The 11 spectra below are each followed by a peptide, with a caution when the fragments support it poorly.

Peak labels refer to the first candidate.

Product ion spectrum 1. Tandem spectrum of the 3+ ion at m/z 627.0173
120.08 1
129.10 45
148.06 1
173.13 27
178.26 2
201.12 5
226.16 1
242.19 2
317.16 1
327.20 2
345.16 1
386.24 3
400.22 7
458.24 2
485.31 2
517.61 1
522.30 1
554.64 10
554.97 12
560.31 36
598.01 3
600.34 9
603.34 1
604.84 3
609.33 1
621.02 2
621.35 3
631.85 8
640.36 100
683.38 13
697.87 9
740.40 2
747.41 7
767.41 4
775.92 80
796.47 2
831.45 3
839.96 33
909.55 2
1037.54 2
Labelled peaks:
immonium F	120.08
a2	173.13
b2	201.12
int(PK)	226.16
int(LK)	242.19
b4	386.24
int(KGVD)	400.22
b5	485.31
y13 3+	517.61
y14 3+	560.31
y15 3+	598.01
b6	600.34
parent-H2O 3+	621.02
parent-NH3 3+	621.35
y10-NH3 2+	631.85
y10 2+	640.36
y11 2+	697.87
y12 2+	747.41
y13-NH3 2+	767.41
y13 2+	775.92
y14-NH3 2+	831.45
y14 2+	839.96
y8-NH3	1037.54
Peptide candidates:
1) SLKGVDPKFLRNMRFA (confidence 90%)

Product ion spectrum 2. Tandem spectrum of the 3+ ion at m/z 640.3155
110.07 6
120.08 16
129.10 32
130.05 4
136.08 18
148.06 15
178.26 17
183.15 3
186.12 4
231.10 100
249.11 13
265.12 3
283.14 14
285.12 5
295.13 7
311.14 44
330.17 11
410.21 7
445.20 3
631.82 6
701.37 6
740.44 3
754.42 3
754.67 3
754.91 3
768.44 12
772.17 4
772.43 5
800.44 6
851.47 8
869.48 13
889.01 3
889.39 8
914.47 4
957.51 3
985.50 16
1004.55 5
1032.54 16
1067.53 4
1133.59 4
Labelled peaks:
immonium H	110.07
immonium F	120.08
y1-H2O	130.05
immonium Y	136.08
y1	148.06
y7 2+	445.20
b6	701.37
b7	800.44
y7	889.39
Peptide candidates:
1) YRVPQGVQTPFMTHQE isolated at M+1 (confidence 85%)

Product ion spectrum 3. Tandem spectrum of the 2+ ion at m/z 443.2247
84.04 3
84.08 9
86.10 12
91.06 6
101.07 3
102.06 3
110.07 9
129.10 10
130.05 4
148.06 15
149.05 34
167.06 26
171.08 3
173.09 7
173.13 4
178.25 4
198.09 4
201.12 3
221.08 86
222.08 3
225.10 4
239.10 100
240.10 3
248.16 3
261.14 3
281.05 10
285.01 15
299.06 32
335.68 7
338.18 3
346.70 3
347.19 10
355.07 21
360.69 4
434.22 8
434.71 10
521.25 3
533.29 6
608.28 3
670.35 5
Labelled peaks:
immonium E-H2O	84.04
immonium K-NH3	84.08
immonium L/I	86.10
a1	101.07
immonium E	102.06
immonium H	110.07
y1-H2O	130.05
y1	148.06
b2-H2O	198.09
y2	261.14
y6 2+	335.68
b7-H2O 2+	360.69
parent-H2O 2+	434.22
parent-NH3 2+	434.71
b5-NH3	521.25
y5	533.29
b6-NH3	608.28
y6	670.35
Peptide candidates:
1) QSHGKSLE (confidence 90%)

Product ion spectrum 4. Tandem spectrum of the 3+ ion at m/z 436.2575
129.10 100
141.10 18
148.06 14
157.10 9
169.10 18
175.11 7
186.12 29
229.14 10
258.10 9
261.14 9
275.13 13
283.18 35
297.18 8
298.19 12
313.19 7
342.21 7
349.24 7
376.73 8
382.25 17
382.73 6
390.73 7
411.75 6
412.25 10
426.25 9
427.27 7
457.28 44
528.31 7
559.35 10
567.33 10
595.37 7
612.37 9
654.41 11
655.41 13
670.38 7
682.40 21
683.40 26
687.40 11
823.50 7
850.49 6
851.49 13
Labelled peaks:
a2	157.10
y2	175.11
y5 2+	229.14
int(PGK)	283.18
b6-H2O 2+	297.18
y7 2+	313.19
int(PGKV)	382.25
y5	457.28
y6	528.31
int(PARKAA)	595.37
a7	654.41
b7	682.40
b9	850.49
Peptide candidates:
1) SPARKAAPAPGKVG (confidence 90%)

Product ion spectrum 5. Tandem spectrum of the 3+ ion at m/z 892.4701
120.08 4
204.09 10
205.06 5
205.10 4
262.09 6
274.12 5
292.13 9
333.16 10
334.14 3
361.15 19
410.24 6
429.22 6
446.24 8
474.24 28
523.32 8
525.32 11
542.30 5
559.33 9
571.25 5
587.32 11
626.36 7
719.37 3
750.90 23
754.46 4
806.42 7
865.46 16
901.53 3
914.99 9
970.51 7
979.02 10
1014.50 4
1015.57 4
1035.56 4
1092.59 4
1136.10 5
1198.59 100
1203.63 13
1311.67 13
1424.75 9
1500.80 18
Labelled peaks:
immonium F	120.08
b2	205.10
b3-H2O	274.12
b3	292.13
b5-H2O	474.24
y5	525.32
y6	626.36
b7	719.37
y14 2+	750.90
y7	754.46
y15-NH3 2+	806.42
y16 2+	865.46
y8	901.53
y17 2+	914.99
y18-NH3 2+	970.51
y18 2+	979.02
y9	1015.57
y19 2+	1035.56
y20 2+	1092.59
y21 2+	1136.10
y11	1203.63
y14	1500.80
Peptide candidates:
1) FGSLSNLQVTQPTVGMNFKTPRGPV (confidence 99%)

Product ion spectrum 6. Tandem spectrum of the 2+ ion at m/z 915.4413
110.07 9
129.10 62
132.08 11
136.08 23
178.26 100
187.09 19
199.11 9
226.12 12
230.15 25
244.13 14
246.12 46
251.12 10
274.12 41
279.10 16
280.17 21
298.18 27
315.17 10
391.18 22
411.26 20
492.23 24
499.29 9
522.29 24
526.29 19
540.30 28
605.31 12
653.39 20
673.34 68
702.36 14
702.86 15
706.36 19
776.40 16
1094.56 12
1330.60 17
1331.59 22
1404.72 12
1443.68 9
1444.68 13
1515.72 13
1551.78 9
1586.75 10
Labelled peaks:
immonium Y	136.08
b2-H2O	226.12
b2	244.13
b3	315.17
y11	1330.60
y11 M+1	1331.59
y13	1515.72
y14	1586.75
Peptide candidates:
1) DKAGKYC(cam)IPEGTKFDT (confidence 30%)
2) LGGTGLQIAHM(ox)VSMPGDE isolated at M+1 (confidence 10%)
3) LGGTGLQIAHMVSM(ox)PGDE isolated at M+1 (confidence 5%)

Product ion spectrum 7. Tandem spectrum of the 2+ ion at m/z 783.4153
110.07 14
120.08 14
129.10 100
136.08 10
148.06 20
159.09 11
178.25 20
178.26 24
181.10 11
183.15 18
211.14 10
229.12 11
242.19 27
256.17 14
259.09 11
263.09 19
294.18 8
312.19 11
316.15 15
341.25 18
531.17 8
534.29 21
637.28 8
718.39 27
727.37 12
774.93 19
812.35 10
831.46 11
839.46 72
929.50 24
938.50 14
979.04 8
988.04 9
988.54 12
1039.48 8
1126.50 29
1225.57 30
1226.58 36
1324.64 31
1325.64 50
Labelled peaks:
y1	148.06
b2	242.19
b3	341.25
y4	531.17
y7	812.35
y9	1039.48
y10	1126.50
y11	1225.57
y11 M+1	1226.58
y12	1324.64
Peptide candidates:
1) IKVVSNLPAITMEE with a sodium ion in place of a proton (+21.982 Da) (unlocalised) (confidence 90%)

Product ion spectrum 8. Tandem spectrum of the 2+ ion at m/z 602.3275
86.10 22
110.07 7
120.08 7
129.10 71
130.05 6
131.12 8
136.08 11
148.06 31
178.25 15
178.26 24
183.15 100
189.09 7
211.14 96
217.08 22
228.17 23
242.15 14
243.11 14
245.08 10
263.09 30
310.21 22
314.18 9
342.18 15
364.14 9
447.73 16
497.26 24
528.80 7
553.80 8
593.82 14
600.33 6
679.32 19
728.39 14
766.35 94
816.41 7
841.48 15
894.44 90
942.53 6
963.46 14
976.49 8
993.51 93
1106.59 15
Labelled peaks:
immonium L/I	86.10
immonium F	120.08
y1-H2O	130.05
y1	148.06
a2	183.15
b2	211.14
int(VK)	228.17
y2-NH3	245.08
b3	310.21
y7 2+	447.73
y8 2+	497.26
b9 2+	528.80
y9 2+	553.80
parent-NH3 2+	593.82
y5	679.32
y6	766.35
y7	894.44
y8-NH3	976.49
y8	993.51
y9	1106.59
Peptide candidates:
1) PIVKSFNRNE (confidence 99%)

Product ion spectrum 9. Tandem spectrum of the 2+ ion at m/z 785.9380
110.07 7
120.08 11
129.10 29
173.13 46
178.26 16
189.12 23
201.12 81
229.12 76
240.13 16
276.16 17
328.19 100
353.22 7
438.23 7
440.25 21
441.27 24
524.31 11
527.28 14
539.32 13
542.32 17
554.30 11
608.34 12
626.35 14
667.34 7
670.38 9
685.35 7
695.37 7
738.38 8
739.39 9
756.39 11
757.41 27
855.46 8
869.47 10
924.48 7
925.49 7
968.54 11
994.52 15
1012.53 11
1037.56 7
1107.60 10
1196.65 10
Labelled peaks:
y2	189.12
a2	201.12
b2	229.12
y3	276.16
b3	328.19
int(PASLA)	440.25
b4	441.27
b5-H2O	524.31
int(PASLAV)	539.32
b5	542.32
b6	670.38
b7-H2O	739.39
b7	757.41
b10-H2O	994.52
b10	1012.53
b11-H2O	1107.60
b12	1196.65
Peptide candidates:
1) DIVLTQSPASLAVSLG (confidence 99%)

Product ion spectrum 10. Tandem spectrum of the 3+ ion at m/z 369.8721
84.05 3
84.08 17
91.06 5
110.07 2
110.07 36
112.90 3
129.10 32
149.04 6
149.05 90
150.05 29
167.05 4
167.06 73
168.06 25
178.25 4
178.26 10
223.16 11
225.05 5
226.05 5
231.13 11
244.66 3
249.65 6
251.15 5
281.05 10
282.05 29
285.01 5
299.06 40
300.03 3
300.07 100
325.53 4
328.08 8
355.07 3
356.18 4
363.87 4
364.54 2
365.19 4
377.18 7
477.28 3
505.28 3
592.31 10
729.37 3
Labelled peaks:
immonium K-NH3	84.08
immonium H	110.07
a2	223.16
b4-H2O 2+	249.65
b2	251.15
y6-H2O 2+	356.18
parent-H2O 3+	363.87
y6 2+	365.19
y3	377.18
y4	505.28
y5	592.31
y6	729.37
Peptide candidates:
1) HIKHSKSRD (confidence 90%)

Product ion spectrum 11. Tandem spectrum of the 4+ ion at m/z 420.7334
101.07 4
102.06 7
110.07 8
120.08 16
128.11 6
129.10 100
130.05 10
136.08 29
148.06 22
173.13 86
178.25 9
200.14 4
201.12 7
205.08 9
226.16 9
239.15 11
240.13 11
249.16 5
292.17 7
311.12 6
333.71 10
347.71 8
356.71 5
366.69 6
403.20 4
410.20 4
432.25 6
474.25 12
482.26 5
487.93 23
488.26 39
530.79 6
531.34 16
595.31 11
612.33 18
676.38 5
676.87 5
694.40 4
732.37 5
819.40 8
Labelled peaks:
immonium Q	101.07
immonium E	102.06
immonium H	110.07
y1-H2O	130.05
immonium Y	136.08
y1	148.06
a2	173.13
b2	201.12
y2	205.08
int(KY)	292.17
y6 2+	366.69
y7 2+	410.20
y4	432.25
y8 2+	474.25
y9 2+	530.79
y5	595.31
y10 2+	612.33
y11 2+	676.38
y11 2+ M+1	676.87
y6	732.37
y7	819.40
Peptide candidates:
1) SIQKYIKSHYKVGE (confidence 99%)

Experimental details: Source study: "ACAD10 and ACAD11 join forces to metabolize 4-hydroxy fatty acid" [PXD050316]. The sample comes from Homo sapiens. Conditions of this sample: material: cell lysate affinity pull-down; extract: anti-HA pull-down. The digestion used Glu-C. Instrument: Orbitrap Fusion Lumos, HCD.